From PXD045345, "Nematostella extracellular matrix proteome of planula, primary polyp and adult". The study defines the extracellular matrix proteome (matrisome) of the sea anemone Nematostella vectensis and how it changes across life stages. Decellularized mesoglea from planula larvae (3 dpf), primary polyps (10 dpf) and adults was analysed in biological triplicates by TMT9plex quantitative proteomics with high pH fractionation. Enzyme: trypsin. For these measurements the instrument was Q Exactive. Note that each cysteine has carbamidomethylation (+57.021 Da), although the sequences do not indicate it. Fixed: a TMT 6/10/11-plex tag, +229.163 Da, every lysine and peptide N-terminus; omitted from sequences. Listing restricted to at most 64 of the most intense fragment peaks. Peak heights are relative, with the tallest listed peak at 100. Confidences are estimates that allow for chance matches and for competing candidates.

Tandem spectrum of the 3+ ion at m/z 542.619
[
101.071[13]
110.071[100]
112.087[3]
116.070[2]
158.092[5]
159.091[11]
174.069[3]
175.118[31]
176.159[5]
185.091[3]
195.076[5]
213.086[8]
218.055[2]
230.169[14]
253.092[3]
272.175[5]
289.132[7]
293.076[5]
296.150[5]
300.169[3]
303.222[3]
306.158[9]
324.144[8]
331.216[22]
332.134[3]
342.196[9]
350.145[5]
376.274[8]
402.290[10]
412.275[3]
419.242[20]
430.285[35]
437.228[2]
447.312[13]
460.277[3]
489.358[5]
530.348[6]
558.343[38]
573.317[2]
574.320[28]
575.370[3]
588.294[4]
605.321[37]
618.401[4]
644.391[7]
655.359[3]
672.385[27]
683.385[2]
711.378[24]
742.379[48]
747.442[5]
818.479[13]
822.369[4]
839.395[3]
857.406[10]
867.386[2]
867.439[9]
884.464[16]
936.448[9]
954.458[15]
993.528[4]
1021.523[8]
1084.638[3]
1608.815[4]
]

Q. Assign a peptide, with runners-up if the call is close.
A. TVQNPDHWIMR 0.99

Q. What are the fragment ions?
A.
* 101.071 = immonium Q
* 110.071 = immonium H
* 112.087 = immonium R-17
* 158.092 = y(1)-17
* 159.091 = immonium W
* 175.118 = y(1)
* 185.091 = int PD-28
* 213.086 = int PD
* 230.169 = whole tag
* 253.092 = int DH
* 272.175 = int WI-28
* 289.132 = y(2)-17
* 296.150 = int HW-28
* 300.169 = int WI
* 303.222 = a(1)
* 306.158 = y(2)
* 324.144 = int HW
* 331.216 = b(1)
* 350.145 = int PDH
* 402.290 = a(2)
* 412.275 = b(2)-18
* 419.242 = y(3)
* 430.285 = b(2)
* 437.228 = int HWI
* 530.348 = a(3)
* 558.343 = b(3)
* 588.294 = y(4)-17
* 605.321 = y(4)
* 644.391 = a(4)
* 655.359 = b(4)-17
* 672.385 = b(4)
* 742.379 = y(5)
* 839.395 = y(6)-18
* 857.406 = y(6)
* 867.439 = b(6)-17
* 884.464 = b(6)
* 936.448 = y(7)-18
* 954.458 = y(7)
* 993.528 = a(7)
* 1021.523 = b(7)

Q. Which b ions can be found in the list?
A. b1, b2, b3, b4, b6 and b7.

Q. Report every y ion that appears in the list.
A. y1, y2, y3, y4, y5, y6 and y7.

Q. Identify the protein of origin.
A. Uncharacterized protein (NEMVEDRAFT_v1g135062, A7SWB2), residues 429 to 439; number of other genes with the same peptide: 1.

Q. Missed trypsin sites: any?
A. No, none.